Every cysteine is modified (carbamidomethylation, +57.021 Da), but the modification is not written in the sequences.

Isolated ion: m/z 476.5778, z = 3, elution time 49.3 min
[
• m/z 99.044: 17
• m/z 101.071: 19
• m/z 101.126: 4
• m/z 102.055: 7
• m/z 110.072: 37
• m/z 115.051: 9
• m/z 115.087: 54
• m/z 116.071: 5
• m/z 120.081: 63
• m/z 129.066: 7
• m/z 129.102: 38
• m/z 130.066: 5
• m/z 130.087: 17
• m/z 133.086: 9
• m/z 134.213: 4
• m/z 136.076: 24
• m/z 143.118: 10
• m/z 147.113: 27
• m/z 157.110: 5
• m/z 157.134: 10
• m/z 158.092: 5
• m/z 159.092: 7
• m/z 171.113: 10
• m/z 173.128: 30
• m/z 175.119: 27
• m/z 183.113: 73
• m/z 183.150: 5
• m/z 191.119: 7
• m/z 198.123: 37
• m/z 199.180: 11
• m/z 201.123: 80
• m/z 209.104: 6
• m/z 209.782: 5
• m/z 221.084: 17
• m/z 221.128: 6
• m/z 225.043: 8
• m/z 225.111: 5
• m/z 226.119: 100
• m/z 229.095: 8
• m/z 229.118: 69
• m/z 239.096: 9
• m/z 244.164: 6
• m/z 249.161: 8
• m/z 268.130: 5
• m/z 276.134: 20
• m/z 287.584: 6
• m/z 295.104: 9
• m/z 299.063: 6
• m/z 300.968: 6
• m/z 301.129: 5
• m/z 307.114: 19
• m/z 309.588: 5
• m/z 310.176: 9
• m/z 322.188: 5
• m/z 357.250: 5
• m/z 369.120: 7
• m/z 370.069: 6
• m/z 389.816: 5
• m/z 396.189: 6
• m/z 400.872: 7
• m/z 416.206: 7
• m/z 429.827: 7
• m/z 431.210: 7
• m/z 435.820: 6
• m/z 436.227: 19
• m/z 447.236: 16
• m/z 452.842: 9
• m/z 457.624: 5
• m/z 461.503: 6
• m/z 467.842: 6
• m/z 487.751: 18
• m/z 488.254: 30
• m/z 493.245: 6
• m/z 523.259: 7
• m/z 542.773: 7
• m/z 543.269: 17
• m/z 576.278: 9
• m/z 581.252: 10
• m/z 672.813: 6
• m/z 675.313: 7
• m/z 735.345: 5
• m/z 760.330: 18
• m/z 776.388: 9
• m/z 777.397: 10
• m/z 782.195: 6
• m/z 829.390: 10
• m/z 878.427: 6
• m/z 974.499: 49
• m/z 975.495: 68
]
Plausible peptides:
1. IDPQPTSLEHYK (0.99)
Modifications: none; Chemical formula: C64H98N16O21; Theoretical neutral mass: 1426.7092 Da; Explained intensity: 32%; From protein: Zinc finger homeobox protein 4 (ZFHX4, Q86UP3); Organism: Homo sapiens; Neutral mass: 1426.712 Da
Identified fragments: Imm-Q (101.071) | Imm-E (102.055) | Imm-H (110.072) | y1-H2O (129.102) | y1-NH3 (130.087) | Imm-Y (136.076) | y1 (147.113) | a2 (201.123) | b2 (229.118) | y2 (310.176) | y3 (447.236) | y8++ (487.751) | y9-H2O++ (542.773) | y9-NH3++ (543.269) | y4 (576.278) | y6 (776.388) | y8 (974.499)

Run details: Organism(s): Homo sapiens. Proteolytic enzyme: trypsin. The fragmentation method was HCD.